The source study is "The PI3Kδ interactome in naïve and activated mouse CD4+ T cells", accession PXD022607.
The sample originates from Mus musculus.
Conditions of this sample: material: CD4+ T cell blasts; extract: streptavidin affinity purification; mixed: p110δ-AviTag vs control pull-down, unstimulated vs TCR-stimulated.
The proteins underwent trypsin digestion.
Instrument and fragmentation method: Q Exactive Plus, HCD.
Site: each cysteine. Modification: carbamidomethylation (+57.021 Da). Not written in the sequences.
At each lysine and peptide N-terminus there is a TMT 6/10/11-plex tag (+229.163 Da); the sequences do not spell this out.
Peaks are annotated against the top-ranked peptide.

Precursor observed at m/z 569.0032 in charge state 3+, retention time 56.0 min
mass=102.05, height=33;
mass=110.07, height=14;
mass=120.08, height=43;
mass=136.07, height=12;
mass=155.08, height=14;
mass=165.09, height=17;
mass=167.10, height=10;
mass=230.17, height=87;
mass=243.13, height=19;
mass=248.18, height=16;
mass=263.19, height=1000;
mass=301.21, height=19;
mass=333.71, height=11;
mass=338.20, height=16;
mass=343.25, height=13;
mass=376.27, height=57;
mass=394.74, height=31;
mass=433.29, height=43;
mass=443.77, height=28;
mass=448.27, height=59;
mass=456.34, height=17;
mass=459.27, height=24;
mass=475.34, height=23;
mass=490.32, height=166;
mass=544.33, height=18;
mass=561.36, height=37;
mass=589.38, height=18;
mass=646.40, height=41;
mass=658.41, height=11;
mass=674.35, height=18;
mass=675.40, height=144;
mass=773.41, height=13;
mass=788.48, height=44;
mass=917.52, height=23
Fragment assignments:
376.27,y1 +K
433.29,y2 +G
490.32,y3 +G
589.38,y4 +V
646.40,y5 +G
394.74,y7²⁺ +AA
459.27,y8²⁺ +E
301.21,b1 +A
448.27,b2 +F
561.36,b3 +I
675.40,b4 +N
788.48,b5 +L
917.52,b6 +E
102.05,imm E
120.08,imm F
230.17,intact tag
Best hit: AFINLEAAGVGGK [firm]
PTMs: only the fixed ones
Elemental formula: C72[13C]8H131N17[15N]2O21
Backbone bonds with an ion: 11 of 12
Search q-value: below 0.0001
Source protein: Endoplasmic reticulum metallopeptidase 1 (Ermp1, Q3UVK0)
Position in protein: 267-279
Taxon: Mus musculus
Measured neutral mass: 1703.988 Da
Residues whose order the peaks leave open: none